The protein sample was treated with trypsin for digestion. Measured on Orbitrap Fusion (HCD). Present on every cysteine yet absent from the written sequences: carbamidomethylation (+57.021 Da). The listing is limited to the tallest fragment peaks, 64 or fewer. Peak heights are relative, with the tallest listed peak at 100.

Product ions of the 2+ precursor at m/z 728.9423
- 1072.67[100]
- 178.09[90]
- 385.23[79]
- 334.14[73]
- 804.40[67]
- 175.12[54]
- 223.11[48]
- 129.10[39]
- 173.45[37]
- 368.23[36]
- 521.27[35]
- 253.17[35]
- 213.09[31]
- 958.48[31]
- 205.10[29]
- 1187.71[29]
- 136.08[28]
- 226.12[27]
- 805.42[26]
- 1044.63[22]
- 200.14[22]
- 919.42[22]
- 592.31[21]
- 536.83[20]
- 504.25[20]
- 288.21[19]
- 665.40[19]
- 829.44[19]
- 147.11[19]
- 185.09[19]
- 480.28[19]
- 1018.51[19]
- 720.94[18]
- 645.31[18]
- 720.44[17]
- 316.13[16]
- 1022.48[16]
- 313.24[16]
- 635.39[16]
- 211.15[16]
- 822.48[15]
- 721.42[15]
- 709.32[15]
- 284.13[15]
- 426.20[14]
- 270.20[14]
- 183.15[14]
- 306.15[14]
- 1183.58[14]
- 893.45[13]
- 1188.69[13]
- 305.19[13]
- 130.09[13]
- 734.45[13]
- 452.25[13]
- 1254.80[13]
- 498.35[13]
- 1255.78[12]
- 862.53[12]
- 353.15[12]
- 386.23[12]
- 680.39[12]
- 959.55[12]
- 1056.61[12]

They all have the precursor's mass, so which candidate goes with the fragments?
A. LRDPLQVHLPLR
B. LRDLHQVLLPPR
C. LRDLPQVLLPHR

Answer: A

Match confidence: 0.98
Peak identities: 1072.67 y9; 175.12 y1; 368.23 y3-NH3; 253.17 b2-NH3; 1187.71 y10; 536.83 y9 2+; 288.21 y2; 480.28 b8 2+; 720.94 p-NH3 2+ isotope; 720.44 p-NH3 2+; 635.39 y5; 822.48 b7; 270.20 b2; 734.45 y6; 498.35 y4; 862.53 y7; 959.55 b8